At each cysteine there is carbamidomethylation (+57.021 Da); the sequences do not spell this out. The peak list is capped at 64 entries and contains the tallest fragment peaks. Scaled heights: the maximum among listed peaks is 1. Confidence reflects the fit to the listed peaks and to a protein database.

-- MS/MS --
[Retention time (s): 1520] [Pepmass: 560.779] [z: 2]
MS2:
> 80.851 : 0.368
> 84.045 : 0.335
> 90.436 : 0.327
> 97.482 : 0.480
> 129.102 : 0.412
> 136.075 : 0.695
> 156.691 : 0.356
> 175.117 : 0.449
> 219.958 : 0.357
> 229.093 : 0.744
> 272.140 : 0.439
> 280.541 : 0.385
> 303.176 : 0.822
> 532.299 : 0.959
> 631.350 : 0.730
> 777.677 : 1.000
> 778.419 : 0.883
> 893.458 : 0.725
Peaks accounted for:
175.117 → y1+
229.093 → b2+
303.176 → y3+
631.350 → y6+
778.419 → y7+
Best hit: NNNFNTIAGR, very high, 99%
Mods: none
Formula: C46H73N17O16
Bonds covered: 5 of 9
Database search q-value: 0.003
Observed mass: 1119.543 Da
Order not shown by the fragments: N5-I7, A8-G9

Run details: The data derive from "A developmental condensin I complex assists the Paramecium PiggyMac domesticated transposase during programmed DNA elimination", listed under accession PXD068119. Sample: Paramecium tetraurelia. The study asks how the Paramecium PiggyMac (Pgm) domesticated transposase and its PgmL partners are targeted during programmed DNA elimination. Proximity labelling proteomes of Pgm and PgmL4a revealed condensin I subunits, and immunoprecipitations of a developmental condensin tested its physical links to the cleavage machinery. Digestion enzyme: trypsin. The measurements were made on timsTOF Pro 2.